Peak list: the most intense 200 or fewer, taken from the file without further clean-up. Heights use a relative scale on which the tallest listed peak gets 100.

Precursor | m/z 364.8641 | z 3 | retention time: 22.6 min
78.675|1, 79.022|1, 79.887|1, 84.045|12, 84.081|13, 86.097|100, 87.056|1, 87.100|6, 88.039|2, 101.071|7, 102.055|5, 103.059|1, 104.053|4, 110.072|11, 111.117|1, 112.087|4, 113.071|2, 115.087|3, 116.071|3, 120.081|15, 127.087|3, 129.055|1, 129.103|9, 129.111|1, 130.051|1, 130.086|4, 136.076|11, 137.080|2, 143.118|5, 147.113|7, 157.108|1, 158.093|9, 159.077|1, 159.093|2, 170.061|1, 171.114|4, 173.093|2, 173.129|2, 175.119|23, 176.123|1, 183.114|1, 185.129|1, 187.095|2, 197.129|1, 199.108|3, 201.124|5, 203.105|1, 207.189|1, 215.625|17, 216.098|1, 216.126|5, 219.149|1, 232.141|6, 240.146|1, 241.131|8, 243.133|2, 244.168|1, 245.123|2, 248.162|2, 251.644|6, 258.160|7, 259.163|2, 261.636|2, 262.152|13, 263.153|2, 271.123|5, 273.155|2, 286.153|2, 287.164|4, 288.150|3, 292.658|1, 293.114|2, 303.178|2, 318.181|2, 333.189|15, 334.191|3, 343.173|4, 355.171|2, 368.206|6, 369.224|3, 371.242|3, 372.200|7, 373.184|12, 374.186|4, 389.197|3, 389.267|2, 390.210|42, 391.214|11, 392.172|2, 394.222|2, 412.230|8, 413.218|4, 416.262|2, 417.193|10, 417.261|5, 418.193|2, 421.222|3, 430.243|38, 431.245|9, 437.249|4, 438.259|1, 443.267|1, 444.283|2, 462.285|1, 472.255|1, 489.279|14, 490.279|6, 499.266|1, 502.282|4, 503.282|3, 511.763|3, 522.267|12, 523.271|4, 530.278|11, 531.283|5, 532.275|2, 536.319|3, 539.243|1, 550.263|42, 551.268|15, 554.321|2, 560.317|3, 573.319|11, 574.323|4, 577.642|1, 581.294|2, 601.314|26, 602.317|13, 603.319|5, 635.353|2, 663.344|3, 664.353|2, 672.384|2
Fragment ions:
y1	175.119
y2	232.141
y3	333.189
y4	430.243
y4 2+	215.625
b2	258.160
b3	421.222
b4	550.263
b5	663.344
y1-H2O	157.108
y1-NH3	158.093
y4-H2O	412.230
y4-NH3	413.218
b2-H2O	240.146
b2-NH3	241.131
a4	522.267
a5	635.353
TG internal	159.077
PT-CO internal	171.114
PT internal	199.108
EI internal	243.133
YE internal	293.114
immonium E-H2O	84.045
immonium L/I	86.097
immonium E	102.055
immonium R-NH3	112.087
immonium Y	136.076
immonium L/I 13C	87.100
immonium E 13C	103.059
immonium Y 13C	137.080
y1 13C	176.123
y4 2+ 13C	216.126
b2 13C	259.163
y3 13C	334.191
y4 13C	431.245
a4 13C	523.271
b4 13C	551.268
b5 13C	664.353
Candidate sequences:
1. TRYEIPTGR	99%
Theoretical neutral mass: 1091.5724 Da
Share of listed intensity explained: 48%
Cleavages seen: 7 of 8
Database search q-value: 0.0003
Stretches of unproven order: T1-R2

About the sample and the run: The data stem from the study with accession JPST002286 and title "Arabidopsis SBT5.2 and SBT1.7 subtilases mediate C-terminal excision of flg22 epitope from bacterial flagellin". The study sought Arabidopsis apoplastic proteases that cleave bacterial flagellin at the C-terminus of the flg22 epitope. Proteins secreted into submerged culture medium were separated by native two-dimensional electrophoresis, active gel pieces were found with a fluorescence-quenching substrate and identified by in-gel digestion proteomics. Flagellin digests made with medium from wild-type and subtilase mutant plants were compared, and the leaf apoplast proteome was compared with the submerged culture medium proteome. Recorded for this sample: organism: Arabidopsis thaliana; strain: Columbia; material: submerged culture medium; genotype: wild type; medium: B5 liquid medium with 1% sucrose; extract: Lys-C/trypsin digest. Proteolysis was carried out with trypsin. Acquisition: HCD on Q Exactive.